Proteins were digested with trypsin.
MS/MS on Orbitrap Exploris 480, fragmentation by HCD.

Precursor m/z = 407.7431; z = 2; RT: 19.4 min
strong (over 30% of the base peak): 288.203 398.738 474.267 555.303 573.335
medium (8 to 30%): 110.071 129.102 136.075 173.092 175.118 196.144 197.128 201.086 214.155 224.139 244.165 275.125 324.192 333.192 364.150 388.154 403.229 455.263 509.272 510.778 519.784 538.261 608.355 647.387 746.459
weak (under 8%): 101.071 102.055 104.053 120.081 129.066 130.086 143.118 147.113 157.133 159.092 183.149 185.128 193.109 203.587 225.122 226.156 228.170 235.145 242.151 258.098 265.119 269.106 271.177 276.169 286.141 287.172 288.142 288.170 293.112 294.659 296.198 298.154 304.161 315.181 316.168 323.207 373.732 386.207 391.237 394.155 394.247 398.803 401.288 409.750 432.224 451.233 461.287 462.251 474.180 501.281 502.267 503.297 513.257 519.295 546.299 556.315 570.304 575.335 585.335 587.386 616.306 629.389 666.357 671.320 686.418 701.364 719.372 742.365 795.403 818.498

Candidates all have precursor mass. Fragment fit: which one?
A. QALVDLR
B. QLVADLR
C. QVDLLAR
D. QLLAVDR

Option: B; peptide: QLVADLR. Looking at matched b and y ions, we get 4 for A, 8 for B, 2 for C and 5 for D.

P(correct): 0.99
Fragment annotation: 101.071 is a1; 175.118 is y1; 214.155 is a2; 224.139 is b2-18; 225.122 is b2-17; 242.151 is b2; 271.177 is y2-17; 286.141 is int(VAD); 287.172 is y5^2+; 288.203 is y2; 323.207 is b3-18; 324.192 is b3-17; 386.207 is y3-17; 394.247 is b4-18; 398.738 is precursor-18^2+; 403.229 is y3; 474.267 is y4; 509.272 is b5-18; 556.315 is y5-17; 573.335 is y5; 686.418 is y6
Probable co-eluting peptide: IAEYVKQFPK (3+), giving 147.113 is y1; 185.128 is b2; 244.165 is y2; 391.237 is y3; 519.295 is y4; 647.387 is y5; 746.459 is y6